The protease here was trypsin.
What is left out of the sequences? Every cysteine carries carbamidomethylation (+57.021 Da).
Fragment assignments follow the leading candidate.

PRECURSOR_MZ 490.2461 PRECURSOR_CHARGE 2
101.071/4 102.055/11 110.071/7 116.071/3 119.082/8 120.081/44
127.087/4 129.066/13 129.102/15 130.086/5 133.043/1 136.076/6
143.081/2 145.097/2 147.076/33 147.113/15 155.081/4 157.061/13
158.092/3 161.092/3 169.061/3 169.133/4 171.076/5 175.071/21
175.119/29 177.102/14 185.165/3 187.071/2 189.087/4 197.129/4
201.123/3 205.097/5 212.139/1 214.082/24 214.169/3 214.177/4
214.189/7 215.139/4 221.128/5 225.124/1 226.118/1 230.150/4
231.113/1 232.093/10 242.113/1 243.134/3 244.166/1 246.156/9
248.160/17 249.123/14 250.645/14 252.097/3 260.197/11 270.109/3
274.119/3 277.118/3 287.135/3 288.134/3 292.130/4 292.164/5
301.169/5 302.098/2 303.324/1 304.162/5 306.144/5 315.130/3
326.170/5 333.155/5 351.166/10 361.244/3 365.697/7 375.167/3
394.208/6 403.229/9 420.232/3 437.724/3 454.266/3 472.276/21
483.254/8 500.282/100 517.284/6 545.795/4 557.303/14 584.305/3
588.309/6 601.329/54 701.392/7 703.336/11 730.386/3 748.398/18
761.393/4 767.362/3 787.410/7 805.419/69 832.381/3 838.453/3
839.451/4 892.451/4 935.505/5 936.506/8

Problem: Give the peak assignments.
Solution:
175.119 → y_1
304.162 → y_2
403.229 → y_3
500.282 → y_4
250.645 → y_4 2+
601.329 → y_5
301.169 → y_5 2+
748.398 → y_6
805.419 → y_7
892.451 → y_8
175.071 → b_2
232.093 → b_3
158.092 → y_1-NH3
287.135 → y_2-NH3
483.254 → y_4-NH3
584.305 → y_5-NH3
292.164 → y_5-H2O 2+
730.386 → y_6-H2O
365.697 → y_6-H2O 2+
787.410 → y_7-H2O
394.208 → y_7-H2O 2+
437.724 → y_8-H2O 2+
157.061 → b_2-H2O
214.082 → b_3-H2O
147.076 → a_2
169.133 → internal PV-CO
177.102 → internal GF-CO
197.129 → internal PV
205.097 → internal GF
221.128 → internal FT-CO
231.113 → internal FT-H2O
249.123 → internal FT
274.119 → internal SGF-H2O
288.134 → internal GFT-H2O
292.130 → internal SGF
306.144 → internal GFT
326.170 → internal PVE
102.055 → Imm-E
120.081 → Imm-F

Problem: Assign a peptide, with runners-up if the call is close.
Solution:
* SSGFTPVER (almost certain, 99%)

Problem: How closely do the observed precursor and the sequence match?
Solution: Since the calculated m/z is 490.2458, the error works out to +0.6 ppm.

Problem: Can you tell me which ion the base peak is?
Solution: m/z 500.282 corresponds to y_4, i.e. the last 4 residues (PVER), charge 1+.

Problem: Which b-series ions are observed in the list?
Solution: b2 and b3.

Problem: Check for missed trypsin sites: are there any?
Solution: Missed cleavages: none.